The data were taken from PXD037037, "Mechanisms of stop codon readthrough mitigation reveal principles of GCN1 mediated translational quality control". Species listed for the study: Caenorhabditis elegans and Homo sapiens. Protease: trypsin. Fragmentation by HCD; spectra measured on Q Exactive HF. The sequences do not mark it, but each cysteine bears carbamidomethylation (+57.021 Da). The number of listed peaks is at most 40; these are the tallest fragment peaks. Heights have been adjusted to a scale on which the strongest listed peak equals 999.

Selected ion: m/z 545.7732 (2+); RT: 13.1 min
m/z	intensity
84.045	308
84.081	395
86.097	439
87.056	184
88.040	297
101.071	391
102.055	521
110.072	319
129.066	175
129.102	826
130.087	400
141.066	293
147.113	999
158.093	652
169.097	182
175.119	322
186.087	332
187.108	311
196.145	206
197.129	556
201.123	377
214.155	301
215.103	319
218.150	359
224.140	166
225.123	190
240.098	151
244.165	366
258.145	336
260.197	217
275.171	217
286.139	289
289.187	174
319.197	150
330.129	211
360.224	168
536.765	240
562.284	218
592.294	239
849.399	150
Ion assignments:
- 147.113: y1
- 129.102: y1-H2O
- 102.055: E immonium
- 86.097: L/I immonium
- 130.087: y1-NH3
- 84.081: K-NH3 immonium
- 101.071: a1
- 258.145: y2-NH3
- 84.045: E-H2O immonium
- 214.155: a2
- 536.765: prec-H2O++
- 592.294: y5
- 275.171: y2
- 225.123: b2-NH3
- 224.140: b2-H2O
- 849.399: y7
First choice: QLEQSTEQK (99%)
Precursor error: +1.5 ppm
Share of listed intensity explained: 47%
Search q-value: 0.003
Neutral mass: 1089.532 Da
Order not fixed by the main ion series: Q1-L2, E3-Q4, S5-E7